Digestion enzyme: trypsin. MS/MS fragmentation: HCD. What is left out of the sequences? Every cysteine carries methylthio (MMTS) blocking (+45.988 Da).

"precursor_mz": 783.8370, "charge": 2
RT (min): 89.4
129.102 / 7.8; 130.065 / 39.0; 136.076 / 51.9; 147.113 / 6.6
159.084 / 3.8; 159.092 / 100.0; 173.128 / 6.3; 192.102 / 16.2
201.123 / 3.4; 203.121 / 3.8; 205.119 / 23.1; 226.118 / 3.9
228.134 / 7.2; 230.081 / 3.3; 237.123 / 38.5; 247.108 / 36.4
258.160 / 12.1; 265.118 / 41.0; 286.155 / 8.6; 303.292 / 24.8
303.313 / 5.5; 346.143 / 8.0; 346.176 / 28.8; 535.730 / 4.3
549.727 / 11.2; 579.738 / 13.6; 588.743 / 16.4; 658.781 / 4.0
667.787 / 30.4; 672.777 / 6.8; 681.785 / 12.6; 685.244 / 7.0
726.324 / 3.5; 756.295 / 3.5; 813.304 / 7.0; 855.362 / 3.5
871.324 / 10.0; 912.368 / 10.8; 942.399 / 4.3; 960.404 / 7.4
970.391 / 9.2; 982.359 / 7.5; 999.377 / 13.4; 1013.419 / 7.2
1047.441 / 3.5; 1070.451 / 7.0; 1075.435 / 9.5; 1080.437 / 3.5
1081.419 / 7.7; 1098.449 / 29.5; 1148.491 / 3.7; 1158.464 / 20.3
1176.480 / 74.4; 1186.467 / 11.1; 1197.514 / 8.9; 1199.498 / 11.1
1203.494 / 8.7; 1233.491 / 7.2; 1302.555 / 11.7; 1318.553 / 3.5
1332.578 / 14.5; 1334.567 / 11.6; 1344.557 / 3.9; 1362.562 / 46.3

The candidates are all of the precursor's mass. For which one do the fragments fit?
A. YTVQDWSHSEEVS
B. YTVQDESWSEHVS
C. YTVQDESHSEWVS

The answer is C, YTVQDESHSEWVS.

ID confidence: 0.99
Fragment matches:
- 136.076: immonium Y
- 159.092: immonium W
- 173.128: int TV-CO
- 201.123: int TV
- 205.119: y2
- 228.134: int VQ
- 237.123: a2
- 247.108: b2-H2O
- 258.160: int WV-CO
- 265.118: b2
- 286.155: int WV
- 346.176: b3-H2O
- 579.738: b10-H2O++
- 588.743: b10++
- 672.777: b11-H2O++
- 681.785: b11++
- 726.324: y6-H2O
- 942.399: b8-H2O
- 960.404: b8
- 1047.441: b9
- 1075.435: y9
- 1148.491: a10
- 1158.464: b10-H2O
- 1176.480: b10
- 1186.467: y10-NH3
- 1203.494: y10
- 1302.555: y11
- 1334.567: a11
- 1344.557: b11-H2O
- 1362.562: b11